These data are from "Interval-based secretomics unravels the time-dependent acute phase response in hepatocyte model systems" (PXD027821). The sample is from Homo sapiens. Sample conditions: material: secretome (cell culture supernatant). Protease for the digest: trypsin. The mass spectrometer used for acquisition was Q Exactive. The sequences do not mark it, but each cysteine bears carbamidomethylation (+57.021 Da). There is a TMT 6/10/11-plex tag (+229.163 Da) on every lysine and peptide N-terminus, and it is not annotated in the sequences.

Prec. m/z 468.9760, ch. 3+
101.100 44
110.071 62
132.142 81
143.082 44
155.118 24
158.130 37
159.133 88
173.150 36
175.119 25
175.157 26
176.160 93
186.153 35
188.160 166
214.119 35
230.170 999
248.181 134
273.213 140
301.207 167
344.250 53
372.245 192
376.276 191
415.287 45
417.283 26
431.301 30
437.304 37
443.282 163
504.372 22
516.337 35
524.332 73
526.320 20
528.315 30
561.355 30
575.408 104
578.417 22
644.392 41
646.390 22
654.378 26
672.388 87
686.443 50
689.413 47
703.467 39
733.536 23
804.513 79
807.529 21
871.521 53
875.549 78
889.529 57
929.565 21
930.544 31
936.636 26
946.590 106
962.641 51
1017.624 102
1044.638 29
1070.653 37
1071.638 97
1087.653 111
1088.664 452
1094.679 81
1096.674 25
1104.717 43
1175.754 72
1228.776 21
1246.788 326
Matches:
- AAATQKK - 99%
Chemical formula: C54[13C]12H116N13[15N]3O16; Calculated monoisotopic mass: 1403.9069 Da; Bonds covered: 6 of 6; Source protein: Fibrinogen beta chain (FGB, P02675); Organism: Homo sapiens; Order taken from the database: none
Assigned peaks:
mz,ion
230.170,whole tag
273.213,a1
301.207,b1
344.250,a2
372.245,b2
376.276,y1
415.287,a3
431.301,y3++
443.282,b3
526.320,b4-H2O
644.392,a5
654.378,b5-H2O
672.388,b5
733.536,y2
962.641,y4
1104.717,y6